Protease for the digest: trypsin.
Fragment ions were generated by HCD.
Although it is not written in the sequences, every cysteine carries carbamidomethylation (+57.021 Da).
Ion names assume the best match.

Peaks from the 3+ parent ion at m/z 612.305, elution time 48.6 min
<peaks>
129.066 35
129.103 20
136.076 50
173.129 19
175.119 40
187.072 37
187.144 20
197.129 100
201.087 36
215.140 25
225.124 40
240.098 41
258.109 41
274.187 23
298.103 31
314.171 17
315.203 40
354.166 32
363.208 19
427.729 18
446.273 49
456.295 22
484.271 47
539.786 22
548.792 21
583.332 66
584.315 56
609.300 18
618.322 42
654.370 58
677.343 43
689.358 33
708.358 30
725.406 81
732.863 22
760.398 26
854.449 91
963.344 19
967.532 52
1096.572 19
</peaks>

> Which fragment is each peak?
175.119 is y_1; 187.072 is int. GE; 197.129 is a_2; 201.087 is int. EA; 225.124 is b_2; 240.098 is int. EQ-H2O; 258.109 is int. EQ; 314.171 is int. AEL; 354.166 is b_3; 363.208 is y_7^2; 427.729 is y_8^2; 446.273 is y_4; 484.271 is y_9^2; 539.786 is y_10-H2O^2; 548.792 is y_10^2; 583.332 is y_5; 584.315 is y_11^2; 654.370 is y_6; 677.343 is y_13^2; 725.406 is y_7; 732.863 is y_14-NH3^2; 854.449 is y_8; 967.532 is y_9; 1096.572 is y_10

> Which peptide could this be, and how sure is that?
(pyro)-QIEQGEAELEAAHTVAR (0.99)
Likely interfering peptide: CPGCCASVALAAGLSADR (3+), giving 618.322 is y_6; 689.358 is y_7; 760.398 is y_8; 963.344 is b_9